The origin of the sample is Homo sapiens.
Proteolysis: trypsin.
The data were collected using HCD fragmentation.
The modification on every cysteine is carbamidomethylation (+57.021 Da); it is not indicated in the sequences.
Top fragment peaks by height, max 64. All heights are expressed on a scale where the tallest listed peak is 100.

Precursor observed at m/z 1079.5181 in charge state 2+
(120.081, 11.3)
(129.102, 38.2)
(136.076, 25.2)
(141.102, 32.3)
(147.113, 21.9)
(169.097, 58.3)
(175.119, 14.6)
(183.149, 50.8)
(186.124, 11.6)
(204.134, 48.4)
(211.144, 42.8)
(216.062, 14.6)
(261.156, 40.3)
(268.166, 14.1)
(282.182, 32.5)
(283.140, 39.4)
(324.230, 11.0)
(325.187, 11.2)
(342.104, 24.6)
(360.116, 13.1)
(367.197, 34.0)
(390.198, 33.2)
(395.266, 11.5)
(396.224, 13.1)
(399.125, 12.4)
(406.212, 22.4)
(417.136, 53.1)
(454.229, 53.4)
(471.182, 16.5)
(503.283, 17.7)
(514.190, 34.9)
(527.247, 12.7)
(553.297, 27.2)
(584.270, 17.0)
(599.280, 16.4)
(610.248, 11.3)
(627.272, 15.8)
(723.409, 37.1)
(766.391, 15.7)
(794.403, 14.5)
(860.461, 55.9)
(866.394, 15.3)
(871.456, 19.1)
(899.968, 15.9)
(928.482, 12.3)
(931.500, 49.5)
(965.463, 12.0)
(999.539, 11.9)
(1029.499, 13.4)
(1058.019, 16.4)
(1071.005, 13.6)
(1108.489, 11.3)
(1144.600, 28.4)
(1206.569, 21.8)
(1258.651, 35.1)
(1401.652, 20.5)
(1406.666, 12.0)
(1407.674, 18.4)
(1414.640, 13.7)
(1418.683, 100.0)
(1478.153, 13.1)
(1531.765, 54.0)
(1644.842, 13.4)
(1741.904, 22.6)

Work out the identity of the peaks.
m/z 147.113: y1
m/z 204.134: y2
m/z 367.197: y3
m/z 454.229: y4
m/z 553.297: y5
m/z 723.409: y7
m/z 860.461: y8
m/z 931.500: y9
m/z 1144.600: y11
m/z 1258.651: y12
m/z 1418.683: y13
m/z 1531.765: y14
m/z 766.391: y14++
m/z 1644.842: y15
m/z 1741.904: y16
m/z 871.456: y16++
m/z 899.968: y17++
m/z 928.482: y18++
m/z 1029.499: y20++
m/z 216.062: b2
m/z 360.116: b4
m/z 417.136: b5
m/z 514.190: b6
m/z 627.272: b7
m/z 129.102: y1-H2O
m/z 186.124: y2-H2O
m/z 1401.652: y13-NH3
m/z 342.104: b4-H2O
m/z 399.125: b5-H2O
m/z 599.280: a7
m/z 1071.005: p-NH3++
m/z 183.149: internal PL-CO
m/z 211.144: internal PL
m/z 268.166: internal GPL
m/z 324.230: internal PLL
m/z 325.187: internal GGPL
m/z 136.076: imm Y

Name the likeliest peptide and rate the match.
1. (carb)-GDSGGPLLCNNVAHGIVSYGK (high, 99%)

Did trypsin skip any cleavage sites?
No missed sites.

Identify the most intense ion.
The peak at m/z 1418.683 is y13: the last 13 residues (CNNVAHGIVSYGK), charge 1+.

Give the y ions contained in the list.
y1, y2, y3, y4, y5, y7, y8, y9, y11, y12, y13, y14, y15, y16, y17, y18 and y20.